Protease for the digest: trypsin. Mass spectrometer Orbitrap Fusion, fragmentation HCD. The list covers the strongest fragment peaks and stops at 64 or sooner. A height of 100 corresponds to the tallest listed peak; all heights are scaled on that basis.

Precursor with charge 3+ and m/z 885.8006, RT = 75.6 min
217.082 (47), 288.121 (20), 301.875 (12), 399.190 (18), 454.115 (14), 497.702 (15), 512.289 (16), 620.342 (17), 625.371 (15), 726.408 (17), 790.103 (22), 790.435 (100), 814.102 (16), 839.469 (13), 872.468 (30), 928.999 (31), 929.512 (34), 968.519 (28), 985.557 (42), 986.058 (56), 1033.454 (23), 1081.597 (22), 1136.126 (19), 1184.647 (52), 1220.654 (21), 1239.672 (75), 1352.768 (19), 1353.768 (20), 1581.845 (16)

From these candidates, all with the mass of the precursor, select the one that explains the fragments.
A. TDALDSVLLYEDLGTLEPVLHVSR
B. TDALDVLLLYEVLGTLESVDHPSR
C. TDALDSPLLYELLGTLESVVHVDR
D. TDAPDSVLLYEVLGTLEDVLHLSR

The peptide is TDAPDSVLLYEVLGTLEDVLHLSR (D).

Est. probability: 99%
Peak assignments: y11 (1239.672); y17(2+) isotope (986.058); y21(2+) (1184.647); b2 (217.082); y17(2+) (985.557); y16(2+) (928.999); y15(2+) (872.468); y8 (968.519); y21(3+) (790.103); y9 (1081.597); y12 isotope (1353.768); b3 (288.121); y12 (1352.768); y20(2+) (1136.126); int(PDSV) (399.190); y13(2+) (726.408); y11(2+) (620.342); y4 (512.289); y5 (625.371); y7 (839.469)